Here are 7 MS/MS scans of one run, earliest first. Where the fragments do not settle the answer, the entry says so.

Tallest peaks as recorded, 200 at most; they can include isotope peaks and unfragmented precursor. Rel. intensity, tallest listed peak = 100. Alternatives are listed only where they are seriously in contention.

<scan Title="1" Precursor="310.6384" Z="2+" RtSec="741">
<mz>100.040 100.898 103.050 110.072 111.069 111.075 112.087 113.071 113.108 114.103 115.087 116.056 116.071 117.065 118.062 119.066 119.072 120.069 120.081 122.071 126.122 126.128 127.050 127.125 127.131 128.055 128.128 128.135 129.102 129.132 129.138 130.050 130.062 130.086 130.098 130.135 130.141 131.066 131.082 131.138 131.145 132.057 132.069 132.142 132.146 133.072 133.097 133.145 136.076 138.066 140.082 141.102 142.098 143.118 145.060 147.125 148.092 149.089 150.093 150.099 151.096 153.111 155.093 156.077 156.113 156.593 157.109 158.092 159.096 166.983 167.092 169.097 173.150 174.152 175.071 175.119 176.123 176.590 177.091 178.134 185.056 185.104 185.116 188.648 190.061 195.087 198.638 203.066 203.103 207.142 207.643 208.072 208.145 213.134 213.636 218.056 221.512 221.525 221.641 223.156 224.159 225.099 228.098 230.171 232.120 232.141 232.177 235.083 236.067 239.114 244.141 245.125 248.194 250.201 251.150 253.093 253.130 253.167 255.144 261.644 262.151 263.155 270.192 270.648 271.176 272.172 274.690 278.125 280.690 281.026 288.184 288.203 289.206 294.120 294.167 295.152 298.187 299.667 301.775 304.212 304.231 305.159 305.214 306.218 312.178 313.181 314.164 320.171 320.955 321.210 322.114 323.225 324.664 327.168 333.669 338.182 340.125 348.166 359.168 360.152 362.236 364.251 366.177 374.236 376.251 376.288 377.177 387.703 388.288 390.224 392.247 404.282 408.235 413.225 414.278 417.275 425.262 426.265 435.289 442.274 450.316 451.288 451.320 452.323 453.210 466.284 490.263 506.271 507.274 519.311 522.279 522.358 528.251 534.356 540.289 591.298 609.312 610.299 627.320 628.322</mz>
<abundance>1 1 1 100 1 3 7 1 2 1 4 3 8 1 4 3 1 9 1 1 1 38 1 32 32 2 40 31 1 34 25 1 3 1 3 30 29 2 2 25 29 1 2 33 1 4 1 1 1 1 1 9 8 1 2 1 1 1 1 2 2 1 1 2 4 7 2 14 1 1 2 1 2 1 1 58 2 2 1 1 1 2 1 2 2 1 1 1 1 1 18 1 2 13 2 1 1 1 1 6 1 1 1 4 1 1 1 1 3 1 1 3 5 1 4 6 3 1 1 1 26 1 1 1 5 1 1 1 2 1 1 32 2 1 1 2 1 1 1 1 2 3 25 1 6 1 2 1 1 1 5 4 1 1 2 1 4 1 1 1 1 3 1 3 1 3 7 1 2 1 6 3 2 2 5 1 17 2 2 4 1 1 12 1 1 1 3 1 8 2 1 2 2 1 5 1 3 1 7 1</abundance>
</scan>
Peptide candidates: unknown
Measured neutral mass: 619.262 Da

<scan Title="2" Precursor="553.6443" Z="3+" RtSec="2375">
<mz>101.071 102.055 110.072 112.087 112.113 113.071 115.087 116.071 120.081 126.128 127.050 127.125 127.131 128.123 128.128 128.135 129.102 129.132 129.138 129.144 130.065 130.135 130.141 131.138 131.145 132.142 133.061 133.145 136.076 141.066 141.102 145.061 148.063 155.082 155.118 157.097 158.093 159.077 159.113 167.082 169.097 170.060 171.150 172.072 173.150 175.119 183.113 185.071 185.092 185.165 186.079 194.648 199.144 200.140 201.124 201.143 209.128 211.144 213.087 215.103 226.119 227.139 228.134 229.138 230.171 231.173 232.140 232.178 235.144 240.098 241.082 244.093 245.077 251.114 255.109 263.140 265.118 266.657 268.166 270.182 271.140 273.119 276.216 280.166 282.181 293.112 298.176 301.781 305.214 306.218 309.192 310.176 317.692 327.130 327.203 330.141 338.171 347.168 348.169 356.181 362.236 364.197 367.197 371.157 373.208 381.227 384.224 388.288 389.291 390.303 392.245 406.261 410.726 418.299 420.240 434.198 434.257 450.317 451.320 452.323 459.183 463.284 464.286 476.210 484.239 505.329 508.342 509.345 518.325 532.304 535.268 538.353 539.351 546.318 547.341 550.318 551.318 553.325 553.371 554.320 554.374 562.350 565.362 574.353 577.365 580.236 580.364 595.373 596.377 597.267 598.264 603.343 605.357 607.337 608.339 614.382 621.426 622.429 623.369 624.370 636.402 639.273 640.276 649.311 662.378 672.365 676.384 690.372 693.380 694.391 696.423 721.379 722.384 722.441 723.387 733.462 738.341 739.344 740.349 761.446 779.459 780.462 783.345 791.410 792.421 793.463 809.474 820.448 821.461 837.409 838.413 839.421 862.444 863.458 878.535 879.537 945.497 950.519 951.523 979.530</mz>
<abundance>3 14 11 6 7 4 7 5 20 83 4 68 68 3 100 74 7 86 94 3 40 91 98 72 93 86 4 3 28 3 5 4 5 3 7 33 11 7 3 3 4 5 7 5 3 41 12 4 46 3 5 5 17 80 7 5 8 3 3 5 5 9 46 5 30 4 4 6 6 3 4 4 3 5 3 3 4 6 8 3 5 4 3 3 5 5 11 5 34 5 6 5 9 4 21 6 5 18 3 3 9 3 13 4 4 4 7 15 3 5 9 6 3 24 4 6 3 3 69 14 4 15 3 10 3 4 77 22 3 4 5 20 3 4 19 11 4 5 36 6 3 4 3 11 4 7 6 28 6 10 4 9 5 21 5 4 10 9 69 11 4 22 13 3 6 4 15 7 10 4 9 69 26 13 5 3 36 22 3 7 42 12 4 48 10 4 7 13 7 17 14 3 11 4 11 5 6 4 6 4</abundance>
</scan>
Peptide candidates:
1. (+304.21)-IEEDATTGSK(+304.21) - high
Bonds covered: 9 of 9; Measured neutral mass: 1657.911 Da
Annotation: E immonium at 102.055, reporter ion at 126.128, reporter ion at 127.125, reporter ion at 127.131, reporter ion at 128.123, reporter ion at 128.128, reporter ion at 128.135, reporter ion at 129.132, reporter ion at 129.138, reporter ion at 129.144, reporter ion at 130.135, reporter ion at 130.141, reporter ion at 131.138, reporter ion at 131.145, reporter ion at 132.142, reporter ion at 133.145, intact tag at 305.214, intact tag isotope at 306.218, a1 at 390.303, b1 at 418.299, y1 at 451.320, y1 isotope at 452.323, y2 at 538.353, y2 isotope at 539.351, b2 at 547.341, y3-H2O at 577.365, y3 at 595.373, y3 isotope at 596.377, b3 at 676.384, y4 at 696.423, y5-H2O at 779.459, y5-H2O isotope at 780.462, b4 at 791.410, b5 at 862.444
Likely co-fragmented peptide: (+304.21)-SASGNVVVYEGDR (3+, m/z 552.96): y1 at 175.119, y3 at 347.168, b2 at 463.284, y4 at 476.210, b3 at 550.318, b4 at 607.337, y5 at 639.273, b5 at 721.379, y6 at 738.341, b6 at 820.448, y7 at 837.409

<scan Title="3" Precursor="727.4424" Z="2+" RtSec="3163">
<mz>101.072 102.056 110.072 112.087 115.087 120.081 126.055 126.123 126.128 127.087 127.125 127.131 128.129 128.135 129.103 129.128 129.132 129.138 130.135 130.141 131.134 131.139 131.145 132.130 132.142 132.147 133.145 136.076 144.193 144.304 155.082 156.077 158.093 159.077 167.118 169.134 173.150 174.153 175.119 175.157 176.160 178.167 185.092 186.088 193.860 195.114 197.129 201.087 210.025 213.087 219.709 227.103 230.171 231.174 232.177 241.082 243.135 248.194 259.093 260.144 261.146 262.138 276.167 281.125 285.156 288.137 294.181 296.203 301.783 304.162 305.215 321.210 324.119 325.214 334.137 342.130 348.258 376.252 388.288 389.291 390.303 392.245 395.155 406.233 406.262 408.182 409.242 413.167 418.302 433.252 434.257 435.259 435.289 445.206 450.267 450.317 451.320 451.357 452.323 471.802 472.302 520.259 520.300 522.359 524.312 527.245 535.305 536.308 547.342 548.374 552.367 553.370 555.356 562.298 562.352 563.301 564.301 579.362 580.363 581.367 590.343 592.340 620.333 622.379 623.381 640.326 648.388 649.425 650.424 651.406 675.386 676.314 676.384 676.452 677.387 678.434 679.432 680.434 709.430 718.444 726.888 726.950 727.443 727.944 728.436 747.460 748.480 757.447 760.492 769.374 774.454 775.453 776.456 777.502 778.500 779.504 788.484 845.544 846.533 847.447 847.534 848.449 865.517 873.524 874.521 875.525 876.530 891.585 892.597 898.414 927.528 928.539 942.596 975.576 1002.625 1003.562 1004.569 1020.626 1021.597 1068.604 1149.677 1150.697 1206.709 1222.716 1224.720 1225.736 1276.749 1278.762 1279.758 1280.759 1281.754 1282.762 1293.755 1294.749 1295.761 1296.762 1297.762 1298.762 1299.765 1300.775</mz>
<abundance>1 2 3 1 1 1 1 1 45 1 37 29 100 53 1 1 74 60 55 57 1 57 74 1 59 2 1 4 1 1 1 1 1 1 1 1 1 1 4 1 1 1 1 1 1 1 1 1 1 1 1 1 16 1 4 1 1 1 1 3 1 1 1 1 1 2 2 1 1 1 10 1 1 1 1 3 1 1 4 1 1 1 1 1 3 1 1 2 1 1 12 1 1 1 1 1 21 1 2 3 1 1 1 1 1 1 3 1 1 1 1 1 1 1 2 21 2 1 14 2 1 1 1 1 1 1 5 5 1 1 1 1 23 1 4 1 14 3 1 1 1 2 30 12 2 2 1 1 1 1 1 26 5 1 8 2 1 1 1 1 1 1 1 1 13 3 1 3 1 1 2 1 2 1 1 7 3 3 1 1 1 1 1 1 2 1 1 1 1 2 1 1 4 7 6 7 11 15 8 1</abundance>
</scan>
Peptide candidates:
1. (+304.21)-EEIVVEK(+304.21) - fairly high
Bonds covered: 6 of 6; Measured neutral mass: 1452.870 Da
Annotation: E immonium at 102.056, reporter ion at 126.123, reporter ion at 126.128, reporter ion at 127.125, reporter ion at 127.131, reporter ion at 128.129, reporter ion at 128.135, reporter ion at 129.128, reporter ion at 129.132, reporter ion at 129.138, reporter ion at 130.135, reporter ion at 130.141, reporter ion at 131.134, reporter ion at 131.139, reporter ion at 131.145, reporter ion at 132.142, reporter ion at 132.147, reporter ion at 133.145, internal EI at 243.135, intact tag at 305.215, a1 at 406.262, b1 at 434.257, b1 isotope at 435.259, y1 at 451.320, y1 isotope at 452.323, a2 at 535.305, a2 isotope at 536.308, y2-H2O at 562.352, b2 at 563.301, b2 isotope at 564.301, y2 at 580.363, y2 isotope at 581.367, a3 at 648.388, b3 at 676.384, b3 isotope at 677.387, y3 at 679.432, y3 isotope at 680.434, p++ at 727.443, p++ isotope at 727.944, a4 at 747.460, b4-H2O at 757.447, y4-H2O at 760.492, b4 at 775.453, b4 isotope at 776.456, y4 at 778.500, y4 isotope at 779.504, b5 at 874.521, b5 isotope at 875.525, b5 2nd isotope at 876.530, y5 at 891.585, a6 at 975.576, y6-H2O at 1002.625, b6 at 1003.562, b6 isotope at 1004.569, y6 at 1020.626

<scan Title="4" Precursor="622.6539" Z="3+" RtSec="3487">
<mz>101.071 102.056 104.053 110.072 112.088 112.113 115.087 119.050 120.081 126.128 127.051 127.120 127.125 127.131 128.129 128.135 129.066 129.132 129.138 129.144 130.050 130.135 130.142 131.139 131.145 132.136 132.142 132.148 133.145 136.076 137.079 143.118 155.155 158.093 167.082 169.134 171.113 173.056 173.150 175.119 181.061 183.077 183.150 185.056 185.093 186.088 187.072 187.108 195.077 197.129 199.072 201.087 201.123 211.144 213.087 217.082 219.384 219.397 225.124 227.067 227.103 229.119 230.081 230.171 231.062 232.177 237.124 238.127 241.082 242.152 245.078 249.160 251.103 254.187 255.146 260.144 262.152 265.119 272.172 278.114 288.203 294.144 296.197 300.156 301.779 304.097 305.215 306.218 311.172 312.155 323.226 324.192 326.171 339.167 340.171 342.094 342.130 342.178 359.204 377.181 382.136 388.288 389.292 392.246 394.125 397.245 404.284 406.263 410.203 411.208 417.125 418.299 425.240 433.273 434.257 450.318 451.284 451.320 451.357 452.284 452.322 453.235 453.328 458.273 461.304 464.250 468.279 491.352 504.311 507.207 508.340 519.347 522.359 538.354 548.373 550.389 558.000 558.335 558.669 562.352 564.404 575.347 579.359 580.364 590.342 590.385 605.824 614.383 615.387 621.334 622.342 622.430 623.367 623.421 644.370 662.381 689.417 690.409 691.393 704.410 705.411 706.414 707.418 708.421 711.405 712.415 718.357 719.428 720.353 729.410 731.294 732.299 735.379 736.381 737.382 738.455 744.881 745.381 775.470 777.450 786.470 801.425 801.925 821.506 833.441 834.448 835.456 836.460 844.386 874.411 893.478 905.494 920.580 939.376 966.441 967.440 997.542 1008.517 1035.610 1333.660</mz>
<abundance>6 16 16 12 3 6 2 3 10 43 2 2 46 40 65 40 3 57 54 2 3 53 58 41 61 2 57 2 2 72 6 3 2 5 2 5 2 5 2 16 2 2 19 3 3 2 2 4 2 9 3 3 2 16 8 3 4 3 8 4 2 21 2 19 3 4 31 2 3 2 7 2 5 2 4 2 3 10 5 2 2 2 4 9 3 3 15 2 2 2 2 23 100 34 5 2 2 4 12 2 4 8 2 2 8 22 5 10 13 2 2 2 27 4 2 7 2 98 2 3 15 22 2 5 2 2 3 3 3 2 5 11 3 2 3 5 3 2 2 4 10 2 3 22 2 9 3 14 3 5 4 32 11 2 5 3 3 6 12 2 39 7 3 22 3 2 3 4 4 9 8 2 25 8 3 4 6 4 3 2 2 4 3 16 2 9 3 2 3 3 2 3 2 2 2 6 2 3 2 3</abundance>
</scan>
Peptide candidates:
1. (+304.21)-TIADMGDEDYK(+304.21) - fairly high
Bonds covered: 8 of 10; Measured neutral mass: 1864.940 Da
Annotation: E immonium at 102.056, M immonium at 104.053, reporter ion at 126.128, reporter ion at 127.120, reporter ion at 127.125, reporter ion at 127.131, reporter ion at 128.129, reporter ion at 128.135, reporter ion at 129.132, reporter ion at 129.138, reporter ion at 129.144, reporter ion at 130.135, reporter ion at 130.142, reporter ion at 131.139, reporter ion at 131.145, reporter ion at 132.136, reporter ion at 132.142, reporter ion at 132.148, reporter ion at 133.145, Y immonium at 136.076, Y immonium isotope at 137.079, internal IAD at 300.156, internal DMG at 304.097, intact tag at 305.215, intact tag isotope at 306.218, b1 at 406.263, internal GDED at 417.125, y1 at 451.320, y1 isotope at 452.322, y1 2nd isotope at 453.328, a2 at 491.352, b2 at 519.347, b3 at 590.385, y2 at 614.383, y2 isotope at 615.387, b4 at 705.411, b4 isotope at 706.414, b4 2nd isotope at 707.418, y3-H2O at 711.405, y3-H2O isotope at 712.415, y3 at 729.410, b6 at 893.478

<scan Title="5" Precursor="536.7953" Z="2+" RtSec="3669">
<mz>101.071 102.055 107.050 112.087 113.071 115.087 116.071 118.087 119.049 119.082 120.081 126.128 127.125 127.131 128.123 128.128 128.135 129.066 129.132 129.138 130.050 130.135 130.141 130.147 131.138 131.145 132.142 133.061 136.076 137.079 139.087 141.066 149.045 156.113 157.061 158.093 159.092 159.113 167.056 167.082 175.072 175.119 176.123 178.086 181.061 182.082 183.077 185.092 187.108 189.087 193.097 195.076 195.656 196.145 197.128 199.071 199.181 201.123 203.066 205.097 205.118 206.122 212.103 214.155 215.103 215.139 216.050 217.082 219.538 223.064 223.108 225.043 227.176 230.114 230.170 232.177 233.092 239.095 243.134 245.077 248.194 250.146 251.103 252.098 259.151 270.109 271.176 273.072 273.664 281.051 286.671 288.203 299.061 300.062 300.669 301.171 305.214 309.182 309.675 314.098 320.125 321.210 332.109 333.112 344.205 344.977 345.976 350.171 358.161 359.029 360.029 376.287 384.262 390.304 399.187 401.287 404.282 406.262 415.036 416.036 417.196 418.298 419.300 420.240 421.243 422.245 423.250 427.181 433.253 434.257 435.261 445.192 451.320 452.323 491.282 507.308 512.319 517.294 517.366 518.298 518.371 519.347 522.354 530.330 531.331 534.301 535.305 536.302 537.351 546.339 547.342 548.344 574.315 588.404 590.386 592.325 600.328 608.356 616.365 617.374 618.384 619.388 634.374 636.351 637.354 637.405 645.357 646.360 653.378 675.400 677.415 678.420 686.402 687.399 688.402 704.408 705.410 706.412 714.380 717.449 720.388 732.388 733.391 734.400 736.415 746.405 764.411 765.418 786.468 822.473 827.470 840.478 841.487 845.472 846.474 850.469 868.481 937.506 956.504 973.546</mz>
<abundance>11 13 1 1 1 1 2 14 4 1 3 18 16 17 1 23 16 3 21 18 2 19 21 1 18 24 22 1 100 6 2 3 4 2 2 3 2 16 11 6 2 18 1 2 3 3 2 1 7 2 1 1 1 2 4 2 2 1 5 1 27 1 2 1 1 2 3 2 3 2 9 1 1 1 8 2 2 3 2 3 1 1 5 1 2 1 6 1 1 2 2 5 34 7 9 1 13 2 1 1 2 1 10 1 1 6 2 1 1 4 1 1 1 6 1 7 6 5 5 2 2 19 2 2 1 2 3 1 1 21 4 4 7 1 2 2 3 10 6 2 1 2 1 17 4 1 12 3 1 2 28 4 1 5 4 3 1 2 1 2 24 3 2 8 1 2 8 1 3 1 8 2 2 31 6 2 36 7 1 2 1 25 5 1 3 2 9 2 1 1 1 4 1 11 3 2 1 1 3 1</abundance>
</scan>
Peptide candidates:
1. (+304.21)-LEASYSV - medium
Measured neutral mass: 1071.576 Da
Annotation: E immonium at 102.055, y1 at 118.087, reporter ion at 126.128, reporter ion at 127.125, reporter ion at 127.131, reporter ion at 128.123, reporter ion at 128.128, reporter ion at 128.135, reporter ion at 129.132, reporter ion at 129.138, reporter ion at 130.135, reporter ion at 130.141, reporter ion at 130.147, reporter ion at 131.138, reporter ion at 131.145, reporter ion at 132.142, Y immonium at 136.076, Y immonium isotope at 137.079, y2-H2O at 187.108, y2 at 205.118, y2 isotope at 206.122, intact tag at 305.214, y3-H2O at 350.171, a1 at 390.304, b1 at 418.298, b1 isotope at 419.300, a2 at 519.347, b2 at 547.342, b2 isotope at 548.344, a3 at 590.386, b3 at 618.384, b3 isotope at 619.388, a4 at 677.415, a4 isotope at 678.420, b4-H2O at 687.399, b4-H2O isotope at 688.402, b4 at 705.410, b4 isotope at 706.412, a5 at 840.478, a5 isotope at 841.487, b5-H2O at 850.469, b5 at 868.481
Likely co-fragmented peptide: (+304.21)-ETTQLSDEILR (3+, m/z 536.97): y1 at 175.119, y2 at 288.203, y3 at 401.287, y4 at 530.330, b2 at 535.305, b3 at 636.351, y5 at 645.357, y6 at 732.388, b4 at 764.411, y7 at 845.472

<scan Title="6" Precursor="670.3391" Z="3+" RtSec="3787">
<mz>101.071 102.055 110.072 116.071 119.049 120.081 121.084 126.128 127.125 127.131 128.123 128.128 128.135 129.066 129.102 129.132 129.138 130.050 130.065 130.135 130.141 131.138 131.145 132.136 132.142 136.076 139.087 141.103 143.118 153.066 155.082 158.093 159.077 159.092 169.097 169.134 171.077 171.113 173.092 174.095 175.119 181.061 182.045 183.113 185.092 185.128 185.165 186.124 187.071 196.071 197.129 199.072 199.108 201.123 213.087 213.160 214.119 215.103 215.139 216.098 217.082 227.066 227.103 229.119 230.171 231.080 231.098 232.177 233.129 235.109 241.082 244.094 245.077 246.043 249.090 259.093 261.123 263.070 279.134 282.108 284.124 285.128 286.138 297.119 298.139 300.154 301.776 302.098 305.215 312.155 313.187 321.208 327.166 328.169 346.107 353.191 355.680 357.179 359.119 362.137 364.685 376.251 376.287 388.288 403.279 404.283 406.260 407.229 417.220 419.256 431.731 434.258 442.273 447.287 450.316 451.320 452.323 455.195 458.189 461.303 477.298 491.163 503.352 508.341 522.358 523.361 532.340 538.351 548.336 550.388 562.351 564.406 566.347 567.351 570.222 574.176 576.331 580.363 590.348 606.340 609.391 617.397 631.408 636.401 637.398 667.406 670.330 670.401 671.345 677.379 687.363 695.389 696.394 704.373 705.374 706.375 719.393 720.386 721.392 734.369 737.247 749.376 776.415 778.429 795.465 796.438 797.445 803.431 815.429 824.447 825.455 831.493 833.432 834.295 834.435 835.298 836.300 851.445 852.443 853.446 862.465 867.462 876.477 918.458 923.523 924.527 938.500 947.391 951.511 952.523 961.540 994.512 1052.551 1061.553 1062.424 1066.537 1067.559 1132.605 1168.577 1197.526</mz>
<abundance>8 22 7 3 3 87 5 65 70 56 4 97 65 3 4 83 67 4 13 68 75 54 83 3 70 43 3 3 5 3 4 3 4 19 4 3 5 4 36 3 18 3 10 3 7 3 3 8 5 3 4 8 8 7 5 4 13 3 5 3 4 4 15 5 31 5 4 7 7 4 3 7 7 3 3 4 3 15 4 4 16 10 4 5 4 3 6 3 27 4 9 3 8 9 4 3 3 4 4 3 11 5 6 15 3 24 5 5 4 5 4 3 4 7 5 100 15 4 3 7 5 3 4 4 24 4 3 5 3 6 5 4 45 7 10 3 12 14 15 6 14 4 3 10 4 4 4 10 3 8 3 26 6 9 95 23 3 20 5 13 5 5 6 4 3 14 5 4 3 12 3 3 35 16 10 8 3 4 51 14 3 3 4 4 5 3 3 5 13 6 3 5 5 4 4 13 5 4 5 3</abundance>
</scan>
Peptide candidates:
1. (+304.21)-VGEDFVDM(+15.99)TEDK(+304.21) - high
Bonds covered: 11 of 11; Measured neutral mass: 2007.995 Da
Annotation: E immonium at 102.055, F immonium at 120.081, F immonium isotope at 121.084, reporter ion at 126.128, reporter ion at 127.125, reporter ion at 127.131, reporter ion at 128.123, reporter ion at 128.128, reporter ion at 128.135, reporter ion at 129.132, reporter ion at 129.138, reporter ion at 130.135, reporter ion at 130.141, reporter ion at 131.138, reporter ion at 131.145, reporter ion at 132.136, reporter ion at 132.142, internal GED at 302.098, intact tag at 305.215, internal VDM(+15.99) at 362.137, a1 at 376.287, b1 at 404.283, y1 at 451.320, y1 isotope at 452.323, b2 at 461.303, y2-H2O at 548.336, a3 at 562.351, y2 at 566.347, y2 isotope at 567.351, b3 at 590.348, y3-H2O at 677.379, b4-H2O at 687.363, y3 at 695.389, y3 isotope at 696.394, b4 at 705.374, b4 isotope at 706.375, y4-H2O at 778.429, y4 at 796.438, y4 isotope at 797.445, a5 at 824.447, a5 isotope at 825.455, b5 at 852.443, b5 isotope at 853.446, b6 at 951.511, b7 at 1066.537

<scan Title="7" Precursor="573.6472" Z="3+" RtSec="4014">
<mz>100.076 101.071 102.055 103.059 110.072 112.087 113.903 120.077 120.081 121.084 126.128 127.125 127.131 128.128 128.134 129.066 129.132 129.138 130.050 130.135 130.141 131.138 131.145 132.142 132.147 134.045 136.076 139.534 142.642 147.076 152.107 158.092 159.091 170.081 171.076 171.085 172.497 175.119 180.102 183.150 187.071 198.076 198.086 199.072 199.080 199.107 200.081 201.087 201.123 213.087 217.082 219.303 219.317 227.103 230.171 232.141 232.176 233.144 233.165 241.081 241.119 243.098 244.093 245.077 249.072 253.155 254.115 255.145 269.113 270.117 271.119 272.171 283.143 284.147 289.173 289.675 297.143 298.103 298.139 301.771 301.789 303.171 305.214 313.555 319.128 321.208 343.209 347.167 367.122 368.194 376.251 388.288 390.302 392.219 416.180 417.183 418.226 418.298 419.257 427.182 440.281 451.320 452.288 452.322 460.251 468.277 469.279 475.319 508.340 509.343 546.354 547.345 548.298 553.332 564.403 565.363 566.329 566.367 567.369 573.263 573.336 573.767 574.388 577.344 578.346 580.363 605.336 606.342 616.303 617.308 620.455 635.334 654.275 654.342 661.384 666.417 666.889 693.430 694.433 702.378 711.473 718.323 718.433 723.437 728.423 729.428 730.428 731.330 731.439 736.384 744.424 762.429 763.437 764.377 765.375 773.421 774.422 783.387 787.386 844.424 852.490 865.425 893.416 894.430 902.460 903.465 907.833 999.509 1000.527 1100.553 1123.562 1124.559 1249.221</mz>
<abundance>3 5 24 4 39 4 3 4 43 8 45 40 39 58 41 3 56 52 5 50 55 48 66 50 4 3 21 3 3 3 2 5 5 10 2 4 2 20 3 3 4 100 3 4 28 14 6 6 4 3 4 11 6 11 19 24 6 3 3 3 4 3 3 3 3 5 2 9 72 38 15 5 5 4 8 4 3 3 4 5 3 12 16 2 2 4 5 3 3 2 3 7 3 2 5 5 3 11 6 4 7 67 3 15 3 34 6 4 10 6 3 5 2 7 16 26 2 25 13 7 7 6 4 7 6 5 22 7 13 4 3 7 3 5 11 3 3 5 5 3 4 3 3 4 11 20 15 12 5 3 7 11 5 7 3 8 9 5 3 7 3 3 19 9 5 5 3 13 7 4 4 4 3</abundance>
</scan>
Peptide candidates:
1. (+304.21)-LENTLLDGSEAPR - fairly high
Bonds covered: 10 of 12; Measured neutral mass: 1717.920 Da
Annotation: E immonium at 102.055, E immonium isotope at 103.059, R-NH3 immonium at 112.087, reporter ion at 126.128, reporter ion at 127.125, reporter ion at 127.131, reporter ion at 128.128, reporter ion at 128.134, reporter ion at 129.132, reporter ion at 129.138, reporter ion at 130.135, reporter ion at 130.141, reporter ion at 131.138, reporter ion at 131.145, reporter ion at 132.142, reporter ion at 132.147, y1-NH3 at 158.092, y1 at 175.119, y2-NH3 at 255.145, y2 at 272.171, intact tag at 305.214, y3 at 343.209, a1 at 390.302, b1 at 418.298, b2 at 547.345, y6 at 616.303, y6 isotope at 617.308, b3 at 661.384, y7 at 731.330, b4-H2O at 744.424, b4 at 762.429, b4 isotope at 763.437, y8 at 844.424

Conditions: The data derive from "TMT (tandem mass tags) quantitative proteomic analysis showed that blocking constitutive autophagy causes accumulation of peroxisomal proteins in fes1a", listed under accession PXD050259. The biological source of the sample is Arabidopsis thaliana. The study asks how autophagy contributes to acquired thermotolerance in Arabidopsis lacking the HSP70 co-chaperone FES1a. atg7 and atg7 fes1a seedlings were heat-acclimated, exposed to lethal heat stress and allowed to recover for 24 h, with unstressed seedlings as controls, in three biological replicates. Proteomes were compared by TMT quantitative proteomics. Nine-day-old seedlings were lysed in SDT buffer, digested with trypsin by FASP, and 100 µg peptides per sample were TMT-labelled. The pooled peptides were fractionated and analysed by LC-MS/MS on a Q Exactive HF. Sample details: material: seedlings; medium: MS solid medium. Protease for the digest: trypsin. Instrument and fragmentation method: Q Exactive HF, HCD.